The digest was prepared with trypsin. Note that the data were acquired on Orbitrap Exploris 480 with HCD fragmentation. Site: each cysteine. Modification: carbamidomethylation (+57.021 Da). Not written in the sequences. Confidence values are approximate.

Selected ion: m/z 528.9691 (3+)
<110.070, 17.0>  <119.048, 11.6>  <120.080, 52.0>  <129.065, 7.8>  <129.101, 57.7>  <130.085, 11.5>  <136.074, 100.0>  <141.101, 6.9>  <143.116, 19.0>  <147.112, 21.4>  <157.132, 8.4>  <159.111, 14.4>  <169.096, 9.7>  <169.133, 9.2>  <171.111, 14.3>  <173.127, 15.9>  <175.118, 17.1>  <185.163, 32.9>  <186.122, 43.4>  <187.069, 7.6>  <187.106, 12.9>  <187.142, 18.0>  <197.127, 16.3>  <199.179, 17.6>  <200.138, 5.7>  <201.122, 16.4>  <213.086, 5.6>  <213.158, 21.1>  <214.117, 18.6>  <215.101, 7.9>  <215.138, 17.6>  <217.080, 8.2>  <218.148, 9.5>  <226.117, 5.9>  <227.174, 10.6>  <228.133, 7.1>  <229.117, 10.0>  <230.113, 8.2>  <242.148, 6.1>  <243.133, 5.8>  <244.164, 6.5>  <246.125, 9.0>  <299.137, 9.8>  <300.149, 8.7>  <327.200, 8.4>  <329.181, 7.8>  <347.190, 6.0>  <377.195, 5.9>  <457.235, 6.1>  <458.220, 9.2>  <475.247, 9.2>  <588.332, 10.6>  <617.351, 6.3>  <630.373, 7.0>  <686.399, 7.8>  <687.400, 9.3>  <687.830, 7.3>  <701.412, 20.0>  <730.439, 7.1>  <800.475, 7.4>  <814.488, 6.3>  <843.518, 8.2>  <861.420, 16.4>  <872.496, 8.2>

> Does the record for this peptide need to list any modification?
The answer is no.

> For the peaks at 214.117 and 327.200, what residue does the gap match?
Spacing 113.083 -> leucine or isoleucine (L/I), residue mass 113.084.

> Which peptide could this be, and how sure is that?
{"NVLTQQTVLLQEAK": "99%"}

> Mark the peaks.
147.112 = y1+ +K | 218.148 = y2+ +A | 347.190 = y3+ +E | 475.247 = y4+ +Q | 588.332 = y5+ +L | 701.412 = y6+ +L | 800.475 = y7+ +V | 214.117 = b2+ +NV | 327.200 = b3+ +L | 129.101 = y1-H2O+ | 130.085 = y1-NH3+ | 200.138 = y2-H2O+ | 201.122 = y2-NH3+ | 329.181 = y3-H2O+ | 457.235 = y4-H2O+ | 458.220 = y4-NH3+ | 186.122 = a2+

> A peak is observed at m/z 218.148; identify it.
The peak at m/z 218.148 is y2+: the last 2 residues (AK), charge 1+.

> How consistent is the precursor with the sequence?
The deviation from the calculated m/z of 528.9700 is -1.8 ppm.

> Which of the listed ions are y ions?
y1, y2, y3, y4, y5, y6 and y7.

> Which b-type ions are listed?
b2 and b3.